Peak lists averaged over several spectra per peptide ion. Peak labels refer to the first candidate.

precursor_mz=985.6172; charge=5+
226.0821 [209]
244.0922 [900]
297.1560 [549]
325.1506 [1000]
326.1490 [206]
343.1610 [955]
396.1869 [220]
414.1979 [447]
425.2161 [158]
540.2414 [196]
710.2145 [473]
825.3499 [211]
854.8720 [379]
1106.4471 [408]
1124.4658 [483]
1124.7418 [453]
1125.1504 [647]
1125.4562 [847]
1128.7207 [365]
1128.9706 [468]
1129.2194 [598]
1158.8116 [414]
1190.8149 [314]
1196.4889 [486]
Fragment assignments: {"854.8720": "y14^2+", "1196.4889": "y33^3+", "244.0922": "b2 +EN", "343.1610": "b3 +V", "414.1979": "b4 +A", "226.0821": "b2-H2O", "325.1506": "b3-H2O", "396.1869": "b4-H2O", "326.1490": "int(PNN)", "425.2161": "int(PNNV)", "540.2414": "int(PNNVD)"}
Proposed peptide: ENVAPNNVDNNGVNTGSGGTMLHSDGSSM(+15.99)NNDGMTKDEEHKNTMC(+57.02)K [25%] / ENVAPNNVDNNGVNTGSGGTM(+15.99)LHSDGSSMNNDGMTKDEEHKNTMC(+57.02)K [20%] / ENVAPNNVDNNGVNTGSGGTMLHSDGSSMNNDGMTKDEEHKNTM(+15.99)C(+57.02)K [5%]

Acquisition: Sample species: Escherichia coli. Tandem mass spectra were obtained by HCD.